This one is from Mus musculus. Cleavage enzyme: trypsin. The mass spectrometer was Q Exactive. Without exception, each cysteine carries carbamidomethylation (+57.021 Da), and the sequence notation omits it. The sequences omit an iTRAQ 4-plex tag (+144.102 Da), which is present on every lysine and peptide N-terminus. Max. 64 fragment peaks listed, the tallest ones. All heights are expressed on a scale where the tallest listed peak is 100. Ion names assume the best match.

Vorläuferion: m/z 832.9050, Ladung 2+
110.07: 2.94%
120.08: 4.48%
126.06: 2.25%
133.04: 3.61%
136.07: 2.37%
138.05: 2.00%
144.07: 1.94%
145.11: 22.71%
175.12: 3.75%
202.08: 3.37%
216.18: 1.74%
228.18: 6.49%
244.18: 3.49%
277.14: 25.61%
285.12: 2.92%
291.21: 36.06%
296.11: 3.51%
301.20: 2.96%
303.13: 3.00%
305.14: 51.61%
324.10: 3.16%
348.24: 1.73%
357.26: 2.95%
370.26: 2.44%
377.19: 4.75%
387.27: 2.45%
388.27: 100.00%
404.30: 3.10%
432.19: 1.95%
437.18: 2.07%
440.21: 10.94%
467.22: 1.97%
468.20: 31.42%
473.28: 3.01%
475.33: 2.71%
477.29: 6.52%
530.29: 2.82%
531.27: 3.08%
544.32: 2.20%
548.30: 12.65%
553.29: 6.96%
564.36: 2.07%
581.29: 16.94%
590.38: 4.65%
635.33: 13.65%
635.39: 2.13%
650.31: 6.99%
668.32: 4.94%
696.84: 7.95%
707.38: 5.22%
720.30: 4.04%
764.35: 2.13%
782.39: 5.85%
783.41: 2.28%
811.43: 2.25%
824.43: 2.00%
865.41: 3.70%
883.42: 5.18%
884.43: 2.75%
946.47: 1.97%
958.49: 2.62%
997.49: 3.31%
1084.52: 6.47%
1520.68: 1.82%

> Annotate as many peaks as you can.
291.21 is y1+, 388.27 is y2+, 548.30 is y3+, 635.33 is y4+, 782.39 is y5+, 997.49 is y7+, 1084.52 is y8+, 305.14 is b1+, 468.20 is b2+, 581.29 is b3+, 668.32 is b4+, 370.26 is y2-H2O+, 530.29 is y3-H2O+, 531.27 is y3-NH3+, 650.31 is b4-H2O+, 764.35 is b5-H2O+, 865.41 is b6-H2O+, 277.14 is a1+, 440.21 is a2+, 553.29 is a3+, 202.08 is int(SN), 285.12 is int(SNT-H2O), 303.13 is int(SNT), 120.08 is imm F, 133.04 is imm C(cam), 136.07 is imm Y, 145.11 is tag ion

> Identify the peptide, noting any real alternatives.
CYISNTFSCPK
Reliability: very high